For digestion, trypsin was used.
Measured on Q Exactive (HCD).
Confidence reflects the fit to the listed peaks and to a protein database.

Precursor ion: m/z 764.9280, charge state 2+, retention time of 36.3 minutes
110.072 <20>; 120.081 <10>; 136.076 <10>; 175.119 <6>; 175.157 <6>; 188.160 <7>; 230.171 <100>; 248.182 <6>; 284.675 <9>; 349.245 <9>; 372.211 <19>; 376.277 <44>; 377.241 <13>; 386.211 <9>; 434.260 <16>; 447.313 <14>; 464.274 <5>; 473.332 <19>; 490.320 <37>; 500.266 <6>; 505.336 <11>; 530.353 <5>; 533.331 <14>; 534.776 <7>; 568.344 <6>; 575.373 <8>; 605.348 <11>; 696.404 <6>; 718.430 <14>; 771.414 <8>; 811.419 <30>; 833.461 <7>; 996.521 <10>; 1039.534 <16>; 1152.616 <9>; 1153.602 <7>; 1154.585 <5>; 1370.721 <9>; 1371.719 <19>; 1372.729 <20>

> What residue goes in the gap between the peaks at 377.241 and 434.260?
Gap: 57.019 | Match: glycine (G) | Residue mass: 57.021

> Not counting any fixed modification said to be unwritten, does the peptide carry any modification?
Reportable modification: yes; a TMT 6/10/11-plex tag on the N-terminus and a TMT 6/10/11-plex tag on K9.

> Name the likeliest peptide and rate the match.
(tmt)-FGVYDIDNK(tmt) - 99%

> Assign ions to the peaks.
[(376.277, "y1"), (490.320, "y2"), (605.348, "y3"), (718.430, "y4"), (833.461, "y5"), (996.521, "y6"), (1152.616, "y8"), (377.241, "b1"), (434.260, "b2"), (533.331, "b3"), (811.419, "b5"), (1039.534, "b7"), (349.245, "a1"), (505.336, "a3"), (120.081, "imm. F"), (136.076, "imm. Y"), (230.171, "intact tag")]

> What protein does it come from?
Copine-3 (CPNE3, O75131), residues 77 to 85.